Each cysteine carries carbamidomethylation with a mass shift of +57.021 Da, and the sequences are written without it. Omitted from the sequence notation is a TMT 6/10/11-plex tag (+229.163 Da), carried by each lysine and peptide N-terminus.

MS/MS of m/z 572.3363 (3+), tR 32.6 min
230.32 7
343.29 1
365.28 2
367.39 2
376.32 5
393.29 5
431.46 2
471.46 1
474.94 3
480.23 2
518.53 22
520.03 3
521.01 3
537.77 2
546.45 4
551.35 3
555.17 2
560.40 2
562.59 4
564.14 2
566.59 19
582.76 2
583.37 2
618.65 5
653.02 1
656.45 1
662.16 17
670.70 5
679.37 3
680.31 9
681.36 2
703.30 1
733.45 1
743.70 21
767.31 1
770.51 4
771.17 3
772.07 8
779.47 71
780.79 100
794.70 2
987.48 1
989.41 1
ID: YSAESSQKK [firm, 99%]
Modifications: only the fixed ones | Precursor mass error: +0.0 ppm | Cleavages seen: 7 of 8 | Species: Mus musculus
Explained peaks:
230.32 7 ?
343.29 1 ?
365.28 2 ?
367.39 2 ?
376.32 5 y1
393.29 5 b1
431.46 2 y3++
471.46 1 ?
474.94 3 y4++
480.23 2 ?
518.53 22 y5++
520.03 3 ?
521.01 3 ?
537.77 2 ?
546.45 4 ?
551.35 3 b3
555.17 2 ?
560.40 2 ?
562.59 4 ?
564.14 2 ?
566.59 19 parent-H2O+++
582.76 2 ?
583.37 2 ?
618.65 5 y7++
653.02 1 ?
656.45 1 ?
662.16 17 y8++
670.70 5 b8++
679.37 3 ?
680.31 9 b4
681.36 2 b4 13C
703.30 1 ?
733.45 1 ?
743.70 21 ?
767.31 1 ?
770.51 4 ?
771.17 3 ?
772.07 8 ?
779.47 71 ?
780.79 100 ?
794.70 2 ?
987.48 1 ?
989.41 1 ?

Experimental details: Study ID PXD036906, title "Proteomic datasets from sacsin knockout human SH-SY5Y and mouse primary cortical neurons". The sample comes from Mus musculus. Digestion: trypsin. Precursors were fragmented using CID. Fragment masses are of low resolution, good to about 0.5 m/z.